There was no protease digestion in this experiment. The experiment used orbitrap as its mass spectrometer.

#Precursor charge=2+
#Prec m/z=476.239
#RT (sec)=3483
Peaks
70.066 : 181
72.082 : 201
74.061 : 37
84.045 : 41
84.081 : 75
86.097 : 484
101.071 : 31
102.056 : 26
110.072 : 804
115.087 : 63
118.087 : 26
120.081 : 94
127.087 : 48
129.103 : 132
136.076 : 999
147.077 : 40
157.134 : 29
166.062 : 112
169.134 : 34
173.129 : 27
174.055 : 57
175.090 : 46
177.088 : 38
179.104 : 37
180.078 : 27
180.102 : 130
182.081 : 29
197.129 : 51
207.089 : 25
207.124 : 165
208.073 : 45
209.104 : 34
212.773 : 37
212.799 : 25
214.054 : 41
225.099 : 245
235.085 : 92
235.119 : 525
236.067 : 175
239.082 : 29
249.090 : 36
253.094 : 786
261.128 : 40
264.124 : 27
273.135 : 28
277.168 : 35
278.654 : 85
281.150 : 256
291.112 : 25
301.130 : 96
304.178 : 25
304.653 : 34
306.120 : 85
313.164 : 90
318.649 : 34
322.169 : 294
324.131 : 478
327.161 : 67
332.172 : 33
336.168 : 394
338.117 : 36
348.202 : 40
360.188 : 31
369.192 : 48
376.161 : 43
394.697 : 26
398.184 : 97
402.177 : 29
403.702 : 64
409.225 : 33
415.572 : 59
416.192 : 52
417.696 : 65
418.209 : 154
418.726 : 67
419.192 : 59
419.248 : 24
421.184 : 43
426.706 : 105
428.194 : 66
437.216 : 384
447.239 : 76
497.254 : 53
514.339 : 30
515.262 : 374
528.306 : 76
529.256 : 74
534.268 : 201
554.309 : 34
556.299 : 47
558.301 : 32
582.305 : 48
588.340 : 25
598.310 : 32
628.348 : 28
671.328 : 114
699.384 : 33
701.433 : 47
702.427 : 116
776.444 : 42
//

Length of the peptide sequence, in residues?
Number of residues: 8.

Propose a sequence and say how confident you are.
DHAIPHYV
Estimated probability: 99%

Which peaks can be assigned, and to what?
118.087 -> y1; 281.150 -> y2; 418.209 -> y3; 515.262 -> y4; 628.348 -> y5; 699.384 -> y6; 418.726 -> y7 2+; 253.094 -> b2; 324.131 -> b3; 437.216 -> b4; 534.268 -> b5; 671.328 -> b6; 336.168 -> b6 2+; 417.696 -> b7 2+; 497.254 -> y4-H2O; 235.085 -> b2-H2O; 306.120 -> b3-H2O; 327.161 -> b6-H2O 2+; 225.099 -> a2; 207.124 -> internal-PH-CO; 209.104 -> internal-HA; 235.119 -> internal-PH; 273.135 -> internal-HY-CO; 301.130 -> internal-HY; 348.202 -> internal-IPH; 398.184 -> internal-PHY; 70.066 -> imm P; 72.082 -> imm V; 86.097 -> imm L/I; 110.072 -> imm H; 136.076 -> imm Y

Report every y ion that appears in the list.
y1, y2, y3, y4, y5, y6 and y7.